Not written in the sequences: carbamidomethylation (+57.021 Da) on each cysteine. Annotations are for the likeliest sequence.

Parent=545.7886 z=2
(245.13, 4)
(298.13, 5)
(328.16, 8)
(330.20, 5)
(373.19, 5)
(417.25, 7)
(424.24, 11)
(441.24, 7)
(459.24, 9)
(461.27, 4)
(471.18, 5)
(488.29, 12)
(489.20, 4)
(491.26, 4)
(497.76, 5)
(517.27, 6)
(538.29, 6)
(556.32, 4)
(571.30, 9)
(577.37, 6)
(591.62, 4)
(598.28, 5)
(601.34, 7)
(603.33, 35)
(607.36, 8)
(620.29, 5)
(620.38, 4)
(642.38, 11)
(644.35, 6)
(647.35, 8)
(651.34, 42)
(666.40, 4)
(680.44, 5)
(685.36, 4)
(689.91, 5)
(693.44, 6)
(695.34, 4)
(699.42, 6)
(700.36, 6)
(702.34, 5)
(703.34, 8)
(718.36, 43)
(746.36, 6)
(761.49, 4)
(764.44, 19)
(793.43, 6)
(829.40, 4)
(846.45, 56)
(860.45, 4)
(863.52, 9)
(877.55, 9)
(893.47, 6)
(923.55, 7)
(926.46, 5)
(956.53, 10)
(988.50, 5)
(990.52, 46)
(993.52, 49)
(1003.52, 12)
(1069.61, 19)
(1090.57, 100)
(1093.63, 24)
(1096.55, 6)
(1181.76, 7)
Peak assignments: y3 +IER = 417.25, y4 +W = 603.33, y5 +D = 718.36, y6 +K = 846.45, y7 +F = 993.52, b2 +PF = 245.13, precursor = 1090.57
Possible identities: {"PFKDWIER": "confident, 99%"}
Mods: none
Monoisotopic mass: 1089.5607 Da
Share of listed intensity explained: 38%
Bond coverage: 5 of 7
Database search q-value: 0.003
From protein: Inactive serine protease PAMR1 (PAMR1, Q6UXH9)
Location: 710-717
Protein's organism: Homo sapiens
Precursor neutral mass: 1089.563 Da

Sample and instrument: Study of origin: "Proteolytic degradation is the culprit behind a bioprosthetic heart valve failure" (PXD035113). Species sampled: Homo sapiens. Proteins were cut into peptides with trypsin. Instrument of acquisition: maXis.